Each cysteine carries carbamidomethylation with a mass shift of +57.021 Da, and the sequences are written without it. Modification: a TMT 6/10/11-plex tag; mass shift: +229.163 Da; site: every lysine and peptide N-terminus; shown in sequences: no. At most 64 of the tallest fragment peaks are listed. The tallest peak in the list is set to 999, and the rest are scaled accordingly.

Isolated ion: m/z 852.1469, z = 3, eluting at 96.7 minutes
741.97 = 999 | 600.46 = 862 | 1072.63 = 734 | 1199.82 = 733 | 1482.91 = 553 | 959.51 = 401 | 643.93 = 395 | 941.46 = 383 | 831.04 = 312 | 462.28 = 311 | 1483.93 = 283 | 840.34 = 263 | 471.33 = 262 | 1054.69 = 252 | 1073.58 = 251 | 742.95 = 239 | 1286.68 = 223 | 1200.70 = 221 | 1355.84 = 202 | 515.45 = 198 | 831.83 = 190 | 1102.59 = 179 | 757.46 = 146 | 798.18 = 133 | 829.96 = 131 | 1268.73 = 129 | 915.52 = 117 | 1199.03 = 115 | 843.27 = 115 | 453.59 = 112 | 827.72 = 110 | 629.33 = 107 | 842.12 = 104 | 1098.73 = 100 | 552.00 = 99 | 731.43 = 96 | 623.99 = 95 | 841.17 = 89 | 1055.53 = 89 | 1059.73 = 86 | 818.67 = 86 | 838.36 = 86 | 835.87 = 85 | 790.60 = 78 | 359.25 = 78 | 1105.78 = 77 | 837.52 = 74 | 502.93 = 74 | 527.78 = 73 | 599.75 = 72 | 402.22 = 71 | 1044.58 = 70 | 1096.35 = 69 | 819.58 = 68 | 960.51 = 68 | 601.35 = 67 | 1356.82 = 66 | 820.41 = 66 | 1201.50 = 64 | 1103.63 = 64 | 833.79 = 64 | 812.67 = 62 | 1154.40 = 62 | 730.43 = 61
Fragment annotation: 359.25 [y3], 1102.59 [y8], 552.00 [y8^2], 1199.82 [y9], 1286.68 [y10], 643.93 [y10^2], 1482.91 [y12], 741.97 [y12^2], 1105.78 [y19^2], 402.22 [b2], 515.45 [b3], 629.33 [b4], 757.46 [b5], 959.51 [b7], 1072.63 [b8], 1268.73 [b10], 1355.84 [b11], 1098.73 [b17^2], 941.46 [b7-H2O], 1054.69 [b8-H2O], 1044.58 [a8], 600.46 [y15^3 or y9^2], 960.51 [b7 13C], 1055.53 [b8-H2O 13C], 1073.58 [b8 13C], 1103.63 [y8 13C], 1200.70 [y9 13C], 1356.82 [b11 13C], 1483.93 [y12 13C]
Ranking:
- DGLNQTTIPVSPPSTTKPSR | confident, 99%
Modifications: only the fixed ones; Chemical formula: C105[13C]8H190N28[15N]2O36; Theoretical neutral mass: 2553.4168 Da; Precursor mass error: +0.8 ppm; Matched intensity: 66%; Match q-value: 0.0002; Protein: La-related protein 4 (LARP4, Q71RC2); Residues whose order the peaks leave open: P9-V10, P13-K17, P18-R20

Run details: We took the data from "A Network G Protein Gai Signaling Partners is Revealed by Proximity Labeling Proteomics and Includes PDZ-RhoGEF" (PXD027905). The sample material stems from Homo sapiens. Reduction with DTT, chloroacetamide alkylation, trypsin digestion, C18 desalting, TMT10plex labeling, pooled, high-pH reversed-phase fractionation into 8 fractions; nano-LC C18 50 cm, Orbitrap Fusion, multinotch SPS-MS3 quantitation. The sample was digested using trypsin. The instrument in this experiment was Orbitrap Fusion; ions were fragmented by CID. Expect fragment mass errors of up to 0.5 m/z.